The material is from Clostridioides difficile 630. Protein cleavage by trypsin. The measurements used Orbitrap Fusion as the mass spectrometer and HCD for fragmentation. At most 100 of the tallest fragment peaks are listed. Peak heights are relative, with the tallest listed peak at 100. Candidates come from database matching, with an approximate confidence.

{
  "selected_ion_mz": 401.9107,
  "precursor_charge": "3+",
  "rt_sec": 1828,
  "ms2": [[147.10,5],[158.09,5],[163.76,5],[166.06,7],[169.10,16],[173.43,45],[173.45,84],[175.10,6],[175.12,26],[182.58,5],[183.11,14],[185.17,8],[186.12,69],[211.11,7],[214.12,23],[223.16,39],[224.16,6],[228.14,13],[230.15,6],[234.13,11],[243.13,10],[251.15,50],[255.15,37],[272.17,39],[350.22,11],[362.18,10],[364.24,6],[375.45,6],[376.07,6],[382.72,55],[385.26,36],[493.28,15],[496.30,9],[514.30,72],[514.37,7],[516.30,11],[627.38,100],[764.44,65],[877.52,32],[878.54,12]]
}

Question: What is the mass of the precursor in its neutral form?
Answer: Subtract 1.00728 from the m/z and multiply the result by 3: 1202.710 Da.

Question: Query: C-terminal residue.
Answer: Arginine, written R.

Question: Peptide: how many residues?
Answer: It has 10 residues.

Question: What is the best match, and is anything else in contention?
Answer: INVLHIEIPR, firm

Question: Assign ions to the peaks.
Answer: 158.09 -> y1-NH3, 175.12 -> y1, 186.12 -> internal NV-CO, 211.11 -> b2-NH3, 214.12 -> internal NV, 223.16 -> internal LH-CO, 224.16 -> internal LH-CO isotope, 228.14 -> b2, 243.13 -> internal IE, 251.15 -> internal LH, 255.15 -> y2-NH3, 272.17 -> y2, 350.22 -> internal VLH, 382.72 -> y6++, 385.26 -> y3, 493.28 -> internal LHIE, 496.30 -> y4-H2O, 514.30 -> y4, 627.38 -> y5, 764.44 -> y6, 877.52 -> y7